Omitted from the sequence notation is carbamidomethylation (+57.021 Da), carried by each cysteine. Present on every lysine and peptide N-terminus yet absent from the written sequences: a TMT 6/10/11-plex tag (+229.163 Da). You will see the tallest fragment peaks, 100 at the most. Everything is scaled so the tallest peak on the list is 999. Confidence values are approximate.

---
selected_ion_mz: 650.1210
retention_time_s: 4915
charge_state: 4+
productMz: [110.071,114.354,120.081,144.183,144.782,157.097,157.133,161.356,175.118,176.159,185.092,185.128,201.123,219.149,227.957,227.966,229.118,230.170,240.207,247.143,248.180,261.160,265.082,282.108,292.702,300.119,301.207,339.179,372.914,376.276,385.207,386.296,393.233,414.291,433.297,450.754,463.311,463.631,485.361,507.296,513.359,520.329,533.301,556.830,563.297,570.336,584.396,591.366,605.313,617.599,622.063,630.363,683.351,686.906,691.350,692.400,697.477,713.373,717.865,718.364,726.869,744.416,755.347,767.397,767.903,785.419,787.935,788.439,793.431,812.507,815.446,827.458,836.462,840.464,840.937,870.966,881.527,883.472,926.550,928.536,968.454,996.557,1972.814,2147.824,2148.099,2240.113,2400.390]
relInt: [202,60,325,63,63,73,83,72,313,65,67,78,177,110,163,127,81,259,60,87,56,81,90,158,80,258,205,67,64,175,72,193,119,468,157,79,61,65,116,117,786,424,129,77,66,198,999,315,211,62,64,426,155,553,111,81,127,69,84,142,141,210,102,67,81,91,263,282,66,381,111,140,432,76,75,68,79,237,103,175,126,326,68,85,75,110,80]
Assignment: AIVAIDNPSDIFVISSRPIGQR
Estimated confidence: secure
Mods: only the fixed ones
Chemical formula: C113[13C]4H194N31[15N]O34
Theoretical neutral mass: 2596.4540 Da
Precursor error: +0.4 ppm
Explained intensity: 62%
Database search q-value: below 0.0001
Neutral mass: 2596.455 Da
Residues whose order the peaks leave open: S15-R17, P18-Q21
Annotated peaks: 175.118 (y1+), 570.336 (y5+), 450.754 (y8++), 507.296 (y9++), 556.830 (y10++), 630.363 (y11++), 686.906 (y12++), 744.416 (y13++), 787.935 (y14++), 836.462 (y15++), 301.207 (b1+), 414.291 (b2+), 513.359 (b3+), 584.396 (b4+), 697.477 (b5+), 812.507 (b6+), 926.550 (b7+), 883.472 (y8-NH3+), 996.557 (y9-NH3+), 827.458 (y15-H2O++), 386.296 (a2+), 485.361 (a3+), 157.097 (internal PS-CO), 157.133 (internal AI-CO), 185.092 (internal PS), 185.128 (internal AI), 201.123 (internal IS), 219.149 (internal FV-CO), 229.118 (internal ID), 247.143 (internal FV), 261.160 (internal IF), 282.108 (internal PSD-H2O), 300.119 (internal PSD), 120.081 (imm F), 230.170 (intact tag), 788.439 (y14++ isotope)

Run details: The sample originates from Drosophila melanogaster. Protease for the digest: trypsin. Spectra from Orbitrap Fusion, fragmentation method HCD.